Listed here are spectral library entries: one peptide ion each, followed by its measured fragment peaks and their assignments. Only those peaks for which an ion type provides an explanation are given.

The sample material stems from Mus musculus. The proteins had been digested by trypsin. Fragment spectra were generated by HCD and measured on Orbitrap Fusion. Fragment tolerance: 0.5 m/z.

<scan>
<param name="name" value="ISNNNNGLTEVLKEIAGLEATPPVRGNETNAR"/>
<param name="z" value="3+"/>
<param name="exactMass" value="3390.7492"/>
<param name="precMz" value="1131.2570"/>
<mzs>173.17 175.14 201.14 298.18 342.14 459.33 543.33 572.21 605.74 656.35 692.07 756.67 799.39 841.40 876.86 933.79 997.90 1026.94 1062.32 1064.69 1094.01 1118.93 1232.90 1283.06 1339.65 1368.53</mzs>
<intensities>13 24 16 10 11 12 14 11 31 24 24 30 12 16 23 40 29 60 51 53 100 71 41 41 16 49</intensities>
<annotation>"a2" "y1" "b2" "b3-17" "y3-18" "y8^2" "b5" "y5-18" "y11^2" "y12^2" "y13^2" "y14^2" "a8" "y16^2" "y17^2" "y18^2" "y19^2" "y29^3" "y20^2" "y30^3" "y31^3" "y21^2" "y23^2" "y24^2" "y25^2" "y26^2"</annotation>
</scan>
Conf.: high, 99%